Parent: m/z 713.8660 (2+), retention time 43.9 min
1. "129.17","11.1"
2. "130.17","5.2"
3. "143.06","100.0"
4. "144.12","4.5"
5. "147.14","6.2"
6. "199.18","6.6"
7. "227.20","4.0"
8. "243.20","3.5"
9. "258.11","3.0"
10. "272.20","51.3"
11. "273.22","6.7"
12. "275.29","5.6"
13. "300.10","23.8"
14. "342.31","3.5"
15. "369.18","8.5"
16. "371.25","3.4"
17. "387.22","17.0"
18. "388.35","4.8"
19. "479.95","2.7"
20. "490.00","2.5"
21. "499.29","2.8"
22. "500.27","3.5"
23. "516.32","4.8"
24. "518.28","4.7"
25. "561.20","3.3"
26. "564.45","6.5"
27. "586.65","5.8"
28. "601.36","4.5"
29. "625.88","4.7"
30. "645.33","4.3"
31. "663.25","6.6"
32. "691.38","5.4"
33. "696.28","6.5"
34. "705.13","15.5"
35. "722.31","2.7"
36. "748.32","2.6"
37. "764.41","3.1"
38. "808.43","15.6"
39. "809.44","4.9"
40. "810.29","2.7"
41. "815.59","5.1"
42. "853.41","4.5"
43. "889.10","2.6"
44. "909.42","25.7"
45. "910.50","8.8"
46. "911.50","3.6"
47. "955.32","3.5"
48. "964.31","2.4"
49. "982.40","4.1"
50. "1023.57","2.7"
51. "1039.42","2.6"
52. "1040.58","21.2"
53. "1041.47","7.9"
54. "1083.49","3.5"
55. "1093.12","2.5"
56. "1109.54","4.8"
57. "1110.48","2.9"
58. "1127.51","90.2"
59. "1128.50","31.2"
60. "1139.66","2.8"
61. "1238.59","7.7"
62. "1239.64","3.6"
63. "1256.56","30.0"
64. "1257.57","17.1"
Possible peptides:
1) [Carbamidomethyl]-LESMTYEQLKK: more likely than not
Marked peaks: 129.17: y1-H2O, 143.06: a1, 147.14: y1, 258.11: y2-NH3, 272.20: a2, 275.29: y2, 300.10: b2, 369.18: b3-H2O, 371.25: y3-NH3, 387.22: b3, 499.29: y4-NH3, 500.27: b4-H2O, 516.32: y4, 518.28: b4, 564.45: y9 2+, 601.36: b5-H2O, 645.33: y5, 705.13: prec-H2O 2+, 764.41: b6-H2O, 808.43: y6, 809.44: y6 13C, 909.42: y7, 910.50: y7 13C, 1023.57: y8-NH3, 1039.42: b8, 1040.58: y8, 1041.47: y8 13C, 1109.54: y9-H2O, 1127.51: y9, 1128.50: y9 13C, 1238.59: y10-H2O, 1256.56: y10, 1257.57: y10 13C

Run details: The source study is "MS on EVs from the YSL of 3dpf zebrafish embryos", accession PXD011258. Source species: Danio rerio. Conditions of this sample: material: extracellular vesicles. The digestion used trypsin. The measurements used LTQ Orbitrap as the mass spectrometer and HCD for fragmentation. Fragment tolerance: 0.5 m/z.